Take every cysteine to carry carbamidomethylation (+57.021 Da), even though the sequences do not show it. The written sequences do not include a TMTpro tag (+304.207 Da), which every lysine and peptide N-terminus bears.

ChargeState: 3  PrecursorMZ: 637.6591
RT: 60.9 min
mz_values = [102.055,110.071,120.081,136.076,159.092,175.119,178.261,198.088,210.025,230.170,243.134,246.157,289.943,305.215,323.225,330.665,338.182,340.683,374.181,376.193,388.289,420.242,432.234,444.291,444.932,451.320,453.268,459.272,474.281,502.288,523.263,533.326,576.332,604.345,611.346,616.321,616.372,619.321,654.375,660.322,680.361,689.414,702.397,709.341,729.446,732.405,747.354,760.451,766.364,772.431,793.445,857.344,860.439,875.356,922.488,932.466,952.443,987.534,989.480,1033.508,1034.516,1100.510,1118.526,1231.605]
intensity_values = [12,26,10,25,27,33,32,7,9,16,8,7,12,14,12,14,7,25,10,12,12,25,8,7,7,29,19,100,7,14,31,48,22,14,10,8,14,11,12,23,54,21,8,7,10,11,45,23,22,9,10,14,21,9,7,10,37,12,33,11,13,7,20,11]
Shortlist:
* DIM[Oxidation]IEELSHFSNR (confidence 99%)
Monoisotopic mass: 1909.9529 Da; Intensity explained: 42%; Protein match: Myozenin-2 (Myoz2, Q9JJW5); Organism: Mus musculus; Order not fixed by the main ion series: S11-N12
Fragment annotation:
| m/z | ion |
|---|---|
| 175.119 | y1+ |
| 376.193 | y3+ |
| 523.263 | y4+ |
| 660.322 | y5+ |
| 330.665 | y5++ |
| 747.354 | y6+ |
| 374.181 | y6++ |
| 860.439 | y7+ |
| 989.480 | y8+ |
| 1118.526 | y9+ |
| 1231.605 | y10+ |
| 420.242 | b1+ |
| 533.326 | b2+ |
| 680.361 | b3+ |
| 793.445 | b4+ |
| 922.488 | b5+ |
| 1100.510 | y9-H2O+ |
| 729.446 | b4-CH4SO+ |
| 987.534 | b6-CH4SO+ |
| 338.182 | LSH internal |
| 102.055 | E immonium |
| 110.071 | H immonium |
| 120.081 | F immonium |
| 305.215 | intact tag |

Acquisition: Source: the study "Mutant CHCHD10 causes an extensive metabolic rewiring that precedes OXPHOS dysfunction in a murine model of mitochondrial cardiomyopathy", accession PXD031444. The sample material stems from Mus musculus. Sample conditions: material: heart. Digestion enzyme: trypsin. How were the spectra acquired? On Orbitrap Fusion Lumos, using HCD.